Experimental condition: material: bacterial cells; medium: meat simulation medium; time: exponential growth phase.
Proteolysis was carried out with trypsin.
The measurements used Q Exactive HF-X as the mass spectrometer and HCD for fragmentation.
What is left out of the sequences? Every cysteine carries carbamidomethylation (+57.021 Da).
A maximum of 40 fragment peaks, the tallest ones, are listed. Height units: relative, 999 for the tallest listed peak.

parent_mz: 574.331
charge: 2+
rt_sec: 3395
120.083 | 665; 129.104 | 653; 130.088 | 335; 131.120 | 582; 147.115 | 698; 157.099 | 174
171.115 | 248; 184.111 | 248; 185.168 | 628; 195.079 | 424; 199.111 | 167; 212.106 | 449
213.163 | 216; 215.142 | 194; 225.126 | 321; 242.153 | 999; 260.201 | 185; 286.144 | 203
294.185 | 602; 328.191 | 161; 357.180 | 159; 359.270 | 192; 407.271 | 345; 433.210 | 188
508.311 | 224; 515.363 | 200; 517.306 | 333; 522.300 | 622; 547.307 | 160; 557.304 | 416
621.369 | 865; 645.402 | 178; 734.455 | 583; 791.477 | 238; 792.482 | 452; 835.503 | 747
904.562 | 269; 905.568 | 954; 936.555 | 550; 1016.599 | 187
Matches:
1. NPTTLVDIFK (prob. 0.99)
PTMs: none; Elemental formula: C53H86N12O16; Calculated mass: 1146.6285 Da; Bonds covered: 9 of 9; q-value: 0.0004; Protein match: phosphoenolpyruvate--glycerone phosphotransferase (dhaL, A0A2R8A430); Protein's organism: Carnobacterium divergens; Measured neutral mass: 1146.647 Da
Fragment matches:
y1 +K: 147.115
y2 +F: 294.185
y3 +I: 407.271
y4 +D: 522.300
y5 +V: 621.369
y6 +L: 734.455
y7 +T: 835.503
y8 +T: 936.555
y9++ +P: 517.306
b2 +NP: 212.106
y1-H2O: 129.104
y1-NH3: 130.088
b2-NH3: 195.079
a2: 184.111
int. PT-CO: 171.115
int. LV-CO: 185.168
int. PT: 199.111
int. LV: 213.163
int. TL: 215.142
int. LVD: 328.191
immonium F: 120.083